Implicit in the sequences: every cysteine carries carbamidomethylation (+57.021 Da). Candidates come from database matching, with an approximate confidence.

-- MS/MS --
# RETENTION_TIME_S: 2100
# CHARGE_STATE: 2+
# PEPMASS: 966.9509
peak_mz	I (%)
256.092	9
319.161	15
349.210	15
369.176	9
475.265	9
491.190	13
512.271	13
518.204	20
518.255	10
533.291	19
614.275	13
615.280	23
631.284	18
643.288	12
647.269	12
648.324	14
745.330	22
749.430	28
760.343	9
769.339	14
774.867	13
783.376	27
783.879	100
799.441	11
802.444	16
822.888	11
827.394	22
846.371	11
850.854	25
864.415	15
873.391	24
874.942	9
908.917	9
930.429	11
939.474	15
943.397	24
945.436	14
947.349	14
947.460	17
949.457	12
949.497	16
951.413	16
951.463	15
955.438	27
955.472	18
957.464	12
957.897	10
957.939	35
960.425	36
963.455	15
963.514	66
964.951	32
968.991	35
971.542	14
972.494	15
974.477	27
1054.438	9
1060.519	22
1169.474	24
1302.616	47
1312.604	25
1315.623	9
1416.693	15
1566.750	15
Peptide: NM[Oxidation]QQLNQSPDIDGELSK
Probability: 0.90
Chemical formula: C78H129N23O32S; Mass error: -1.1 ppm; Bonds covered: 7 of 16; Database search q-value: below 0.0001; Measured neutral mass: 1931.887 Da; Order not shown by the fragments: N1-Q4, P9-I11, G13-K17
Fragment ions:
  518.204 b4
  533.291 y5
  631.284 b5
  648.324 y6
  745.330 b6
  873.391 b7
  943.397 b8-NH3
  955.472 y9-H2O
  957.939 p-H2O(2+)
  960.425 b8
  1060.519 y10
  1302.616 y12

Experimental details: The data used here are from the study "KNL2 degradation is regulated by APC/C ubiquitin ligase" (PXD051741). The biological source of the sample is Arabidopsis thaliana. The study asks how the kinetochore protein KNL2 is degraded in Arabidopsis and tests the role of the APC/C ubiquitin ligase. Tagged KNL2 was affinity-purified from Arabidopsis suspension cells, and the co-purified proteins were identified by gel-based LC-MS/MS to find interaction partners, including ubiquitin-pathway proteins. Conditions of this sample: extract: IgG bead affinity purification, in-gel tryptic digest. Digested with trypsin. For these measurements the instrument was maXis.